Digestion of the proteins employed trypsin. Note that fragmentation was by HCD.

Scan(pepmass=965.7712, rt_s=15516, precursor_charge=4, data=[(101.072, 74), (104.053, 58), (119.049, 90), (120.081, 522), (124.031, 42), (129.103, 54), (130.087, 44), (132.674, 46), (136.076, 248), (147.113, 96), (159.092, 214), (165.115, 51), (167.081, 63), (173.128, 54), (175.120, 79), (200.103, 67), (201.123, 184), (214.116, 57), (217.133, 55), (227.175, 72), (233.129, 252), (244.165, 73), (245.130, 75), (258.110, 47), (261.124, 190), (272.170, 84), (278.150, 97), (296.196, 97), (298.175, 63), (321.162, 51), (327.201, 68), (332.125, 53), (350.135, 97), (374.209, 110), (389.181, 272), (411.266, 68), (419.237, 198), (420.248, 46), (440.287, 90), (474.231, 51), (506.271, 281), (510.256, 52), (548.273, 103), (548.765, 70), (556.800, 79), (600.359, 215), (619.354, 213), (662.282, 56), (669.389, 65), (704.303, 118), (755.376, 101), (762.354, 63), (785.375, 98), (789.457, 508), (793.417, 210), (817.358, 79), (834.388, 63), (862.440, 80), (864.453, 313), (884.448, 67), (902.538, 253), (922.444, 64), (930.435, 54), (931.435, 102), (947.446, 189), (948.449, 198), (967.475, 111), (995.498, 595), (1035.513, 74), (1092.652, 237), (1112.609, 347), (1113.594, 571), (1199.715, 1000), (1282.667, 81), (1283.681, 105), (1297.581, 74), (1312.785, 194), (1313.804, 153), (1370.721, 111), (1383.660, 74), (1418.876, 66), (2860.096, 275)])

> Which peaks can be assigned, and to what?
m/z 175.120: y1 +R
m/z 272.170: y2 +P
m/z 419.237: y3 +F
m/z 506.271: y4 +S
m/z 619.354: y5 +L
m/z 789.457: y7 +GL
m/z 902.538: y8 +L
m/z 1199.715: y11 +PSL
m/z 600.359: y11++
m/z 1312.785: y12 +L
m/z 227.175: b2 +LL
m/z 793.417: b7
m/z 864.453: b8 +A
m/z 995.498: b9 +M
m/z 1383.660: b12 +PYQ
m/z 785.375: b13++ +W
m/z 931.435: b15++ +EY
m/z 245.130: y4-NH3++
m/z 296.196: b3-H2O
m/z 217.133: b4-H2O++
m/z 548.273: b5-H2O
m/z 173.128: int LS-CO
m/z 201.123: int LS
m/z 233.129: int PY-CO
m/z 261.124: int PY
m/z 298.175: int LPS
m/z 389.181: int PYQ
m/z 704.303: int PYQWE
m/z 101.072: immonium Q
m/z 104.053: immonium M
m/z 120.081: immonium F
m/z 136.076: immonium Y
m/z 159.092: immonium W

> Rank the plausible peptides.
1) LLSHDQVAMPYQWEYPYLLSILPSLLGLLSFPR - almost certain, 99%

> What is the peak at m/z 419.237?
The annotation at m/z 419.237 is y3, which stands for the last 3 residues (FPR), charge 1+.

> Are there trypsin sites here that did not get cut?
It has none.

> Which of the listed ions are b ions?
b2, b7, b8, b9, b12, b13 and b15.

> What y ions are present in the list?
y1, y2, y3, y4, y5, y7, y8, y11 and y12.